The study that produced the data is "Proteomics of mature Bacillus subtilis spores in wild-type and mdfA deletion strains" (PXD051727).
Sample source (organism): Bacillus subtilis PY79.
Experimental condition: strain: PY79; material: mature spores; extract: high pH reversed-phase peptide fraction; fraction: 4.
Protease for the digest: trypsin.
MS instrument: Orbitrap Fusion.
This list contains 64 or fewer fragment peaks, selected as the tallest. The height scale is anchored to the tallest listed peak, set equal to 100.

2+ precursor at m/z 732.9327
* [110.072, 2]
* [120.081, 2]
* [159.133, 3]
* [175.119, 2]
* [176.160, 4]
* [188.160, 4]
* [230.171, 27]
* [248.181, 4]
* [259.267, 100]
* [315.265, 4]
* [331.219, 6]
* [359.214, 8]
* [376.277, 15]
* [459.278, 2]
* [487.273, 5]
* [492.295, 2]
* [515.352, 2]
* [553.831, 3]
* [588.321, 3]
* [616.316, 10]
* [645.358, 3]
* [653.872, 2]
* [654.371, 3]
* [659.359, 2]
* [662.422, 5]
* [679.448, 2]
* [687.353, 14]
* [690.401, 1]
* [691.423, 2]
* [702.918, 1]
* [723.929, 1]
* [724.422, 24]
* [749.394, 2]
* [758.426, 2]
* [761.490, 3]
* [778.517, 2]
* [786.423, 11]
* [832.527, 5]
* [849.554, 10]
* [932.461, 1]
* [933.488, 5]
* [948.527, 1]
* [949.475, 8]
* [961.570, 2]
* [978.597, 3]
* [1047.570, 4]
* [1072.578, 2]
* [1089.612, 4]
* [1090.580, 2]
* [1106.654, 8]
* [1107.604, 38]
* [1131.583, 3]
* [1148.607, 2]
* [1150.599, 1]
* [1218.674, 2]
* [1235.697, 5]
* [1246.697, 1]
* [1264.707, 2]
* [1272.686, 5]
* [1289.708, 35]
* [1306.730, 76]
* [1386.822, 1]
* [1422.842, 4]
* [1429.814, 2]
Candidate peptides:
1. (tmt)-EQEAVFRK(tmt) (firm)
Mods: a TMT 6/10/11-plex tag on the N-terminus and a TMT 6/10/11-plex tag on K8
Theoretical neutral mass: 1463.8502 Da
Cleavages seen: 7 of 7
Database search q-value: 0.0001
Species: Bacillus subtilis
Order not fixed by the main ion series: none
Peak labels: 120.081 = F immonium; 230.171 = cleaved tag; 331.219 = a1; 359.214 = b1; 376.277 = y1; 459.278 = a2; 487.273 = b2; 515.352 = y2-NH3; 553.831 = y7 2+; 588.321 = a3; 616.316 = b3; 659.359 = a4; 662.422 = y3-NH3; 679.448 = y3; 687.353 = b4; 723.929 = parent-H2O 2+; 724.422 = parent-NH3 2+; 758.426 = a5; 761.490 = y4-NH3; 778.517 = y4; 786.423 = b5; 832.527 = y5-NH3; 849.554 = y5; 933.488 = b6; 961.570 = y6-NH3; 978.597 = y6; 1106.654 = y7